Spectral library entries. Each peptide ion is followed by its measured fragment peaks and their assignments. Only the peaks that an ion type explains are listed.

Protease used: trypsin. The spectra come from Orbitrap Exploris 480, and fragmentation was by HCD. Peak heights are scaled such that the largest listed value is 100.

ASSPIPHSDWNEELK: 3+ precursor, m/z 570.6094
(129.1022) 20 (y_1-H2O)
(130.0863) 12 (y_1-NH3)
(131.0815) 25 (a_2)
(141.0660) 10 (b_2-H2O)
(147.1126) 18 (y_1)
(157.0970) 7 (int(SP-CO))
(159.0764) 22 (b_2)
(159.0914) 9 (immonium W)
(167.0816) 5 (int(SP-H2O))
(183.1488) 28 (int(PI-CO))
(185.0920) 9 (int(SP))
(207.1241) 6 (int(PH-CO))
(211.1444) 11 (int(PI))
(228.0981) 15 (b_3-H2O)
(235.1188) 26 (int(PH))
(260.1968) 19 (y_2)
(389.2395) 5 (y_3)
(437.1782) 7 (int(PHSD))
(488.9093) 9 (y_12+++)
(517.9220) 3 (y_13+++)
(518.2817) 6 (y_4)
(579.2646) 36 (y_9++)
(618.7848) 22 (y_10-H2O++)
(627.7911) 100 (y_10++)
(632.3232) 8 (y_5)
(684.3381) 7 (y_11++)
(732.8588) 8 (y_12++)
(737.3047) 3 (int(PHSDWN))
(776.3709) 4 (y_13++)
(818.4009) 17 (y_6)
(933.4330) 11 (y_7)
(1002.4539) 4 (y_8-H2O)
(1020.4643) 33 (y_8)
(1157.5260) 10 (y_9)
(1254.5745) 34 (y_10)
Conf.: firm, 99%